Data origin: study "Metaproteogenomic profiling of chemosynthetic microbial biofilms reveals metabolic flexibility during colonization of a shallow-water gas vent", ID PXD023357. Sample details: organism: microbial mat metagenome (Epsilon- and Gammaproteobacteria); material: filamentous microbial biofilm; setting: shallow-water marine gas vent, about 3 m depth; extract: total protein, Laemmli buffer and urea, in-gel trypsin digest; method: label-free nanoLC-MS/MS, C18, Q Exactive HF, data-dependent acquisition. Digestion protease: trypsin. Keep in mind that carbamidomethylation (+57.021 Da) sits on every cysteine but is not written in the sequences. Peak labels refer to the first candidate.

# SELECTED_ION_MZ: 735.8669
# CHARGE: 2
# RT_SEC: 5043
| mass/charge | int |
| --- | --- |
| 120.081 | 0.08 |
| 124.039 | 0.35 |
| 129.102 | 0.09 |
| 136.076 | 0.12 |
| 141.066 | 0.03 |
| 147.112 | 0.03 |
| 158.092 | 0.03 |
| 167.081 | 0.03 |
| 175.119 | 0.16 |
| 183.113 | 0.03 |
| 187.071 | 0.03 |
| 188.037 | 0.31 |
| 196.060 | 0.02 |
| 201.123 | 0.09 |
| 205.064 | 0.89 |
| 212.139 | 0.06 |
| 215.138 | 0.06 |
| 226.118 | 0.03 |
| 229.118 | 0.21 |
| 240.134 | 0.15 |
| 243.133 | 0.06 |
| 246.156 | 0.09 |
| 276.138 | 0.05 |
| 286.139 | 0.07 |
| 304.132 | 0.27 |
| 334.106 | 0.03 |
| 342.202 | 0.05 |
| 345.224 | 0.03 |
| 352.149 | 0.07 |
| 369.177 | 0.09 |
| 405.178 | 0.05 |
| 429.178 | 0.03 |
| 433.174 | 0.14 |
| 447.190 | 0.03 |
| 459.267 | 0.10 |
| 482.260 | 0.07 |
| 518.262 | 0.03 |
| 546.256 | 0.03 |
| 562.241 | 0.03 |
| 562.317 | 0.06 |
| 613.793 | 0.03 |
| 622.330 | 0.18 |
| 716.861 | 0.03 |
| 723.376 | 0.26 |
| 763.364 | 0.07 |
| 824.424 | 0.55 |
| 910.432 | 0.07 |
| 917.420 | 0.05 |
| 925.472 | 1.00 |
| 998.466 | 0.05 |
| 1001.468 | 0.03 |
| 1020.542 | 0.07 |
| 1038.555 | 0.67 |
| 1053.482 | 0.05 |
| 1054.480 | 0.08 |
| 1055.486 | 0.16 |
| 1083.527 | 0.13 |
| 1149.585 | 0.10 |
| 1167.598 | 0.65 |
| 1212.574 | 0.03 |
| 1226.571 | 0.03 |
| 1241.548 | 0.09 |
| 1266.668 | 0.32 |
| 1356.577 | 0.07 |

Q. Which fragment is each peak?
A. y(1) (175.119), y(2) (246.156), y(3) (345.224), y(4) (459.267), y(5) (622.330), y(6) (723.376), y(7) (824.424), y(8) (925.472), y(9) (1038.555), y(10) (1167.598), y(11) (1266.668), b(2) (205.064), b(3) (304.132), b(4) (433.174), b(5) (546.256), y(1)-NH3 (158.092), y(9)-H2O (1020.542), y(10)-H2O (1149.585), b(2)-CH4SO (141.066), b(3)-CH4SO (240.134), b(4)-CH4SO (369.177), b(5)-CH4SO (482.260), a(3) (276.138), a(4) (405.178), a(5) (518.262), internal VE-CO (201.123), internal LT (215.138), internal VE (229.118), internal EL (243.133), internal VEL (342.202), imm. Y (136.076)

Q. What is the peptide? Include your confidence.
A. GM(+15.99)VELTTTYNVAR, almost certain